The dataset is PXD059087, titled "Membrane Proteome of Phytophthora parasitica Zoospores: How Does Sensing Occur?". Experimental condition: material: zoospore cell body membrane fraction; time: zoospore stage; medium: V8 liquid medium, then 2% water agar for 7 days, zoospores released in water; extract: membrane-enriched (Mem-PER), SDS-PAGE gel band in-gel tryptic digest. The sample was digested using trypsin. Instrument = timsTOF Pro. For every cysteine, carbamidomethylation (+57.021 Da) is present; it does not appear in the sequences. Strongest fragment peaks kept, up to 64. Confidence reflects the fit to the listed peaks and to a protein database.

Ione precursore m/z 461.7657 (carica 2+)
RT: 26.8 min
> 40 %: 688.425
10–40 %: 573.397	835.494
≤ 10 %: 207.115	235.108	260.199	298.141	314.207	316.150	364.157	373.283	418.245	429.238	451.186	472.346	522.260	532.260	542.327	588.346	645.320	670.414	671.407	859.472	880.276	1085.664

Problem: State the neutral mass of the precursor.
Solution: Evaluating 2 × (m/z − 1.00728) gives 921.517 Da.

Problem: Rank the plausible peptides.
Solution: SFDTVLIK
How sure: very strong, 99%
Other candidates: nothing close

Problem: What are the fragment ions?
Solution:
y_2	260.199
y_3	373.283
y_4	472.346
y_5	573.397
y_6	688.425
y_7	835.494
y_7^2	418.245
b_2	235.108
b_4	451.186
y_6-H2O	670.414
y_6-NH3	671.407
b_6-H2O	645.320
a_2	207.115
DTV-H2O internal	298.141
TVL internal	314.207
DTV internal	316.150
DTVL internal	429.238